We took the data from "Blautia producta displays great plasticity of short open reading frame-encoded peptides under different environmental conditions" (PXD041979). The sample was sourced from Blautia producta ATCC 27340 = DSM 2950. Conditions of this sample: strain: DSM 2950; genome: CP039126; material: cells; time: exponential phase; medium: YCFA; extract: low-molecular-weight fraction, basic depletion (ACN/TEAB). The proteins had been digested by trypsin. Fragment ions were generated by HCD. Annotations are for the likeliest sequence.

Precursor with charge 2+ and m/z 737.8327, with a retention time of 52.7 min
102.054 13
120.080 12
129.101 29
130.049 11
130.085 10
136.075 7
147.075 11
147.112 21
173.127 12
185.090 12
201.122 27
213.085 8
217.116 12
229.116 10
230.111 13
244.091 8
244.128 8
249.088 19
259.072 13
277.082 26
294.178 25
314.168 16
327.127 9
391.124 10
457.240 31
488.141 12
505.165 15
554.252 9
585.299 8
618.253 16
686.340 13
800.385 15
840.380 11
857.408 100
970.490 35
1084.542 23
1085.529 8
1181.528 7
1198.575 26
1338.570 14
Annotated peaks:
mz,ion
147.11,y1
294.18,y2
457.24,y3
585.30,y4
686.34,y5
800.39,y6
857.41,y7
970.49,y8
1084.54,y9
1198.58,y10
277.08,b2
391.12,b3
505.17,b4
618.25,b5
129.10,y1-H2O
130.09,y1-NH3
840.38,y7-NH3
213.09,b2-CH4SO
259.07,b2-H2O
327.13,b3-CH4SO
488.14,b4-NH3
554.25,b5-CH4SO
249.09,a2
230.11,internal TQ
244.09,internal EN
102.05,imm E
120.08,imm F
136.08,imm Y
Proposed peptides: {"M[Oxidation]ENNLGNTQYFK": "firm"}
PTMs: oxidation on M1
Calculated mass: 1473.6558 Da
Explained intensity: 78%
Cleavages seen: 10 of 11
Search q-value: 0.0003
Protein: UPF0297 protein GXM18_20580 (GXM18_20580, A0ABX6JEF4)
Protein's organism: Blautia producta